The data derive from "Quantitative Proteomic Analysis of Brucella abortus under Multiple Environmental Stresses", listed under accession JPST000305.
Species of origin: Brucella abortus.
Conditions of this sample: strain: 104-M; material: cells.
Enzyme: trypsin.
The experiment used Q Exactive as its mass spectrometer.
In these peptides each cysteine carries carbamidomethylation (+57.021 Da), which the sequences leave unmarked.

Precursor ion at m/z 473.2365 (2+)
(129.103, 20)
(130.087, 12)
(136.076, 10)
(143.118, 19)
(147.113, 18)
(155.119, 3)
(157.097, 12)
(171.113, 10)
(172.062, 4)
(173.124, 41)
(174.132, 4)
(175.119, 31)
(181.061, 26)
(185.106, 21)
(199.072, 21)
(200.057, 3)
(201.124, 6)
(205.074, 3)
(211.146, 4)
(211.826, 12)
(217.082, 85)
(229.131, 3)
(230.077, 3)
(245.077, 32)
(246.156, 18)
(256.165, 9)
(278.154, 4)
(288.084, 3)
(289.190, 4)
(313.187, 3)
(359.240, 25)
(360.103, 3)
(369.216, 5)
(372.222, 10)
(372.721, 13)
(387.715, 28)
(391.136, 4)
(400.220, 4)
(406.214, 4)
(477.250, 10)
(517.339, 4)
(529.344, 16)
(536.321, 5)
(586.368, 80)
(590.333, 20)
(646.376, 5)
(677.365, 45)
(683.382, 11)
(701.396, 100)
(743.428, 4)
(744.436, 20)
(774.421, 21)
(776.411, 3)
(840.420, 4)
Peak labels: 175.119 y1 +R, 246.156 y2 +A, 359.240 y3 +L, 529.344 y5 +GL, 586.368 y6 +G, 701.396 y7 +D, 245.077 b2 +DE, 360.103 b3 +D, 229.131 y2-NH3, 683.382 y7-H2O, 217.082 a2, 143.118 int GL-CO, 171.113 int GL, 230.077 int DGG
Sequence: DEDGGLLAR
Confidence in the match: 0.99
Lower-ranked matches: none
PTMs: none
Monoisotopic mass: 944.4563 Da
Error: +2.2 ppm
Matched intensity: 49%
Cleavages seen: 6 of 8
Source protein: Ribonuclease R (rnr, Q578A4)
Protein's organism: Brucella abortus
Order not shown by the fragments: D1-E2, G5-L6